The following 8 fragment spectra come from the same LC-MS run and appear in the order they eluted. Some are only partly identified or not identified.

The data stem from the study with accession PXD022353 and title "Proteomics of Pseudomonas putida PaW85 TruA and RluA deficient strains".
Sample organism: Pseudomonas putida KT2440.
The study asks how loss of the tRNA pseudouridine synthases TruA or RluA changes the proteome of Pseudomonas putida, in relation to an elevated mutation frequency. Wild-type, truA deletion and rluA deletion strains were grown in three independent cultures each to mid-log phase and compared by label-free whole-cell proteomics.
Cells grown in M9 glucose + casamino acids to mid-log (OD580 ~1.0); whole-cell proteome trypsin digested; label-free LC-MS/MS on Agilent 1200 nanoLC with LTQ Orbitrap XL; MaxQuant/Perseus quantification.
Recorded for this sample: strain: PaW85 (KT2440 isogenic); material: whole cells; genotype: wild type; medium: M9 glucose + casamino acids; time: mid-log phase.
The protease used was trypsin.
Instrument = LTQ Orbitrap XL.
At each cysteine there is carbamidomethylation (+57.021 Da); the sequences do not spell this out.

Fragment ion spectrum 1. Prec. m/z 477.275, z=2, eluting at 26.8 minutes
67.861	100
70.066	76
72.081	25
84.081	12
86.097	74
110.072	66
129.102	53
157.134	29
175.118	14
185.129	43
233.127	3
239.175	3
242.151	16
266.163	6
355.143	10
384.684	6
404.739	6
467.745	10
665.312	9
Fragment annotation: none made
Shortlist: unassigned

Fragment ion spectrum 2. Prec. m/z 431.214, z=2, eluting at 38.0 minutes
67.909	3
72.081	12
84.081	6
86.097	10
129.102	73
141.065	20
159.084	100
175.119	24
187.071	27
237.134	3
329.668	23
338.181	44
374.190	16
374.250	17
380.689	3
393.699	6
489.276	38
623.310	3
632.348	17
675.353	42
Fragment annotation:
175.119  y_1 +R
374.250  y_3 +AK
489.276  y_4 +D
675.353  y_5 +W
338.181  y_5²⁺
187.071  b_2 +GE
329.668  y_5-NH3²⁺
393.699  y_6-H2O²⁺
84.081  imm(K-NH3)
Shortlist:
#1 GEWDAKR, probability 80%
#2 none of these, probability 20%

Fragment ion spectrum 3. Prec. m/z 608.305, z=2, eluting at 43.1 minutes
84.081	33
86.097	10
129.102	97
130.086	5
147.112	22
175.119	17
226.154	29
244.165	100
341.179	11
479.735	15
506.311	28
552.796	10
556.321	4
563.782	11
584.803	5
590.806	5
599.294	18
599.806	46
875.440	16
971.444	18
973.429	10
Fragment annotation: none made
Shortlist: no reliable match

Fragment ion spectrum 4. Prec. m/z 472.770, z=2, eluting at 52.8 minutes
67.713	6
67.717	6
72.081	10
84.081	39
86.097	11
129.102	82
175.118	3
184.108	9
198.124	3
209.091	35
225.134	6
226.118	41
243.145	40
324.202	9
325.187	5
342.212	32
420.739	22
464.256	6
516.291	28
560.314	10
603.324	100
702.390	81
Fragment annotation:
175.118  y_1 +R
516.291  y_4 +PPF
603.324  y_5 +S
702.390  y_6 +V
243.145  b_2 +NK
342.212  b_3 +V
225.134  b_2-H2O
226.118  b_2-NH3
324.202  b_3-H2O
325.187  b_3-NH3
464.256  precursor-NH3²⁺
72.081  imm(V)
84.081  imm(K-NH3)
Shortlist:
#1 NKVSPPFR, probability 85%
#2 none of these, probability 15%
Modified residues: none; From protein: Protein RecA (recA, Q88ME4); Organism: Pseudomonas putida

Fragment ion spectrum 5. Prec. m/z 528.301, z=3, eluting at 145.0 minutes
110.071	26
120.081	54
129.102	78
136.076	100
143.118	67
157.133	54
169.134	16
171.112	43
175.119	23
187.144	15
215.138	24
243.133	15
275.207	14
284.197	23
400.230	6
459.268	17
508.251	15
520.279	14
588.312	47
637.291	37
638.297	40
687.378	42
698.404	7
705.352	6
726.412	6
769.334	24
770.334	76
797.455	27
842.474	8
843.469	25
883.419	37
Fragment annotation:
175.119  y_1 +R
459.268  y_4 +AVN
588.312  y_5 +E
687.378  y_6 +V
726.412  b_8
797.455  b_9 +A
520.279  y_11-NH3²⁺
Shortlist:
#1 KDALVGAAAVVEAVNR, probability 90%
Modified residues: none; From protein: N-carbamoyl-beta-alanine amidohydrolase/allantoine amidohydrolase 2 (hyuC, Q88FQ3); Organism: Pseudomonas putida

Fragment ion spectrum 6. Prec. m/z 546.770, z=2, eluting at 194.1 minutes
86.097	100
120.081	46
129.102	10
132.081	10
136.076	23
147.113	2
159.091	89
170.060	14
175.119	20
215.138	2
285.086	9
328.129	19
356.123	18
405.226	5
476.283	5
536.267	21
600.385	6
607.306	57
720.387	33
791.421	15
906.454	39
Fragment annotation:
175.119  y_1 +R
476.283  y_4 +TLS
906.454  y_8
86.097  imm(L/I)
Shortlist:
#1 GEGELMTLSR, probability 50%
#2 none of these, probability 50%

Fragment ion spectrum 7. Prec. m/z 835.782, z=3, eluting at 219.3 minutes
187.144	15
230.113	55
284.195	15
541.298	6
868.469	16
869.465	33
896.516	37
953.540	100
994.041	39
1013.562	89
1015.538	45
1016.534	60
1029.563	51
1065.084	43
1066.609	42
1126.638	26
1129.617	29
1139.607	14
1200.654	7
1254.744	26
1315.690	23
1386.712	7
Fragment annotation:
1013.562  y_9
1126.638  y_10 +L
1254.744  y_11 +K
994.041  y_18²⁺
1029.563  y_19²⁺ +A
1065.084  y_20²⁺ +A
230.113  b_3 +SAA
1129.617  y_21-H2O²⁺
1200.654  y_23-H2O²⁺
284.195  int(LVA)
Shortlist:
#1 SAAFAAGANDYLVKLPDTIELVAR, probability 90%
Modified residues: none; From protein: diguanylate cyclase (PP_1494, Q88MS4); Organism: Pseudomonas putida

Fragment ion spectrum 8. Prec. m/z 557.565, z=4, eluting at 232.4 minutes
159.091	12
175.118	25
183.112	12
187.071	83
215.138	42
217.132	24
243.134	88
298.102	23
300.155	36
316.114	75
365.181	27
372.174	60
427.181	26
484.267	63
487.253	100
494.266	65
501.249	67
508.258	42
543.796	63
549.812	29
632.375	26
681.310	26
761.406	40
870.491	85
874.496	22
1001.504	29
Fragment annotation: none made
Shortlist: unidentified